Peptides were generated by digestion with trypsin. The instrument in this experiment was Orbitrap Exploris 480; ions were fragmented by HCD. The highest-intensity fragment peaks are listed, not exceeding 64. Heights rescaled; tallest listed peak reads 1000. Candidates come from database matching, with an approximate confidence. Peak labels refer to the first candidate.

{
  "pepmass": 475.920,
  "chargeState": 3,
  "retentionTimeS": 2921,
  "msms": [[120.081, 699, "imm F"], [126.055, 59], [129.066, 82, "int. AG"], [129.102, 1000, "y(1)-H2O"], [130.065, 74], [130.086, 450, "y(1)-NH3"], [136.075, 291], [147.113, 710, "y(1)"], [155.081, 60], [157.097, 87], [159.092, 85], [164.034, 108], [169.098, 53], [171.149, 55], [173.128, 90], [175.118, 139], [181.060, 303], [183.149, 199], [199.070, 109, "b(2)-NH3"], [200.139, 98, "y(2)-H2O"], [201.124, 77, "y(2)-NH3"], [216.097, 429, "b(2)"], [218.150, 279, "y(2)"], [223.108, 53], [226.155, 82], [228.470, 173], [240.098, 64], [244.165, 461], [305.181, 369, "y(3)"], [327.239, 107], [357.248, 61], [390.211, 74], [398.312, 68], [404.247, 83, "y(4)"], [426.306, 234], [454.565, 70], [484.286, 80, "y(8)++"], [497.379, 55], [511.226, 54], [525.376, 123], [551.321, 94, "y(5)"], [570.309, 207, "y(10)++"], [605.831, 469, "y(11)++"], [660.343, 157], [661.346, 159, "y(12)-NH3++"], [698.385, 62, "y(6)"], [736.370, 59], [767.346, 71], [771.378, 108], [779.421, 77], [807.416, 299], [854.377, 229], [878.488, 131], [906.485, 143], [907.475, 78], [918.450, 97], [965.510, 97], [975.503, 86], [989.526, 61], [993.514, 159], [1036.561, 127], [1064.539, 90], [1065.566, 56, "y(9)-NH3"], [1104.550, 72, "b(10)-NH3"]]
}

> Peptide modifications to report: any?
No, none to report.

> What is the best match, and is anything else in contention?
SQAGDRIFFVSAK
Posterior probability: 99%
Could also be: none in contention
Likely co-fragmented peptide: KVVVVEQNGSFQVKIPK (4+, m/z 475.53): 244.165 y(2) | 327.239 b(3) | 357.248 y(3) | 426.306 b(4) | 525.376 b(5)